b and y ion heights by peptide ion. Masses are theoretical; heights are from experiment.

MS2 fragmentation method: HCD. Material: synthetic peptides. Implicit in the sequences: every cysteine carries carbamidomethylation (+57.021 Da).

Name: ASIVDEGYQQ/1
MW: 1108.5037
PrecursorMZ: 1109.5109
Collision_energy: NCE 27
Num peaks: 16
147.0764 11 y1
159.0764 2 b2
272.1605 41 b3
275.1350 100 y2
371.2289 36 b4
438.1983 32 y3
486.2558 31 b5
495.2198 39 y4
615.2985 26 b6
624.2624 37 y5
672.3199 50 b7
739.2893 42 y6
835.3832 56 b8
838.3577 22 y7
951.4418 6 y8
963.4418 31 b9

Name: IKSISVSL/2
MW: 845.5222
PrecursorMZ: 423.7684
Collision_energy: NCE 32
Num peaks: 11
132.1019 71 y1
219.1339 100 y2
242.1863 10 b2
318.2024 1 y3
329.2183 12 b3
358.2211 3 b7 2+
442.3024 2 b4
529.3344 8 b5
628.4028 8 b6
715.4349 5 b7
733.4454 9 y7

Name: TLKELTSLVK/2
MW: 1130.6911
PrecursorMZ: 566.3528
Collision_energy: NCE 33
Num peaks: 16
147.1128 67 y1
215.1390 52 b2
246.1812 21 y2
343.2340 3 b3
359.2653 6 y3
446.2973 13 y4
459.2870 84 y8 2+
472.2766 20 b4
515.8290 16 y9 2+
585.3607 8 b5
660.4291 45 y6
686.4083 5 b6
773.4404 12 b7
789.4716 100 y7
886.5244 13 b8
917.5666 92 y8

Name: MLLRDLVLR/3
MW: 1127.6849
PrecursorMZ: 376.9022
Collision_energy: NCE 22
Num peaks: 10
175.1190 2 y1
245.1318 4 b2
288.2030 4 y2
358.2159 1 b3
386.2454 3 y6 2+
387.2714 4 y3
442.7874 82 y7 2+
499.3295 100 y8 2+
615.3824 1 y5
742.4280 2 b6

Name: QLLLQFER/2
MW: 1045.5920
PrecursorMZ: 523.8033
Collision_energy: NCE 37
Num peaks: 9
175.1190 43 y1
242.1499 25 b2
304.1616 10 y2
355.2340 16 b3
451.2299 40 y3
579.2885 72 y4
692.3726 87 y5
805.4567 100 y6
918.5407 11 y7

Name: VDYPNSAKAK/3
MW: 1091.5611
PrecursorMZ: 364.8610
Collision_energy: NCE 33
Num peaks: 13
147.1128 21 y1
215.1026 23 b2
218.1499 25 y2
252.6606 2 y5 2+
309.6821 3 y6 2+
346.2449 30 y3
358.2085 100 y7 2+
378.1660 2 b3
417.2820 20 y4
439.7402 4 y8 2+
504.3140 56 y5
618.3569 96 y6
715.4097 100 y7

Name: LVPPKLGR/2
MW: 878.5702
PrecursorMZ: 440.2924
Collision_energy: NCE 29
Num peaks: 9
175.1190 2 y1
213.1598 5 b2
232.1404 3 y2
285.6897 15 y5 2+
334.2161 100 y6 2+
345.2245 4 y3
473.3195 3 y4
570.3722 21 y5
667.4250 31 y6

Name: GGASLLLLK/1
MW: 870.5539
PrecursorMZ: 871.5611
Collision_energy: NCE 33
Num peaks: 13
147.1128 25 y1
186.0873 4 b3
260.1969 31 y2
273.1194 16 b4
373.2809 58 y3
386.2034 66 b5
486.3650 38 y4
499.2875 100 b6
599.4490 7 y5
612.3715 64 b7
686.4811 6 y6
725.4556 11 b8
757.5182 3 y7

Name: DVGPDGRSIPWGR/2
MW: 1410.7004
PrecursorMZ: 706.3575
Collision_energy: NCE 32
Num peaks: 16
175.1190 11 y1
215.1026 3 b2
232.1404 3 y2
418.2197 1 y3
464.7592 57 y8 2+
515.2725 17 y4
570.7991 2 y10 2+
590.7909 10 b11 2+
599.3098 7 y11 2+
628.3566 3 y5
648.8440 100 y12 2+
715.3886 9 y6
784.3584 2 b8
897.4424 8 b9
1180.5746 7 b11
1237.5961 3 b12

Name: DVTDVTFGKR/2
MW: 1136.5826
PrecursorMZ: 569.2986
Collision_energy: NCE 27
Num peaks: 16
175.1190 8 y1
215.1026 47 b2
316.1503 16 b3
354.2136 11 y6 2+
360.2354 11 y3
411.7271 11 y7 2+
431.1772 24 b4
462.2509 100 y8 2+
507.3038 18 y4
511.7851 13 y9 2+
530.2457 5 b5
608.3515 61 y5
631.2933 3 b6
707.4199 29 y6
822.4468 34 y7
923.4945 66 y8

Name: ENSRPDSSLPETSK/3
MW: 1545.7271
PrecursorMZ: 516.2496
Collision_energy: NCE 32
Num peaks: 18
147.1128 3 y1
234.1448 5 y2
281.1476 32 y5 2+
335.1925 18 y3
337.6896 1 y6 2+
464.2351 8 y4
487.2259 1 b4
561.2878 100 y5
652.3281 14 y12 2+
674.3719 6 y6
699.3057 2 b6
709.3495 7 y13 2+
761.4039 4 y7
786.3376 2 b7
848.4360 3 y8
873.3697 12 b8
963.4630 1 y9
986.4537 3 b9

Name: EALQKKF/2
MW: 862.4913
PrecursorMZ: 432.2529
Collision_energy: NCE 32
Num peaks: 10
166.0863 100 y1
201.0870 68 b2
294.1812 100 y2
332.2130 32 y5 2+
349.7134 86 b6 2+
367.7316 55 y6 2+
422.2762 91 y3
550.3348 64 y4
663.4188 41 y5
698.4196 50 b6

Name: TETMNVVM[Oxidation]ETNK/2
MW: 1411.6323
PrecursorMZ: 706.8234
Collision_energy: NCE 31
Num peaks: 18
147.1128 7 y1
231.0975 93 b2
261.1557 17 y2
332.1452 53 b3
362.2034 18 y3
369.1786 8 y6 2+
463.1857 2 b4
491.2460 22 y4
577.2286 6 b5
591.7783 2 y10 2+
638.2814 48 y5
676.2971 11 b6
737.3498 100 y6
775.3655 2 b7
836.4182 34 y7
950.4612 70 y8
1081.5016 24 y9
1182.5493 39 y10

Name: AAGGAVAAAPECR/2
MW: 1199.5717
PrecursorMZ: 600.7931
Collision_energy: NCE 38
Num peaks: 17
143.0815 12 b2
175.1190 10 y1
200.1030 5 b3
257.1244 41 b4
328.1616 33 b5
335.1496 28 y2
427.2299 9 b6
498.2671 5 b7
561.2449 40 y4
569.3042 2 b8
632.2820 32 y5
703.3192 54 y6
774.3563 100 y7
873.4247 44 y8
944.4619 8 y9
1001.4833 4 y10
1058.5048 9 y11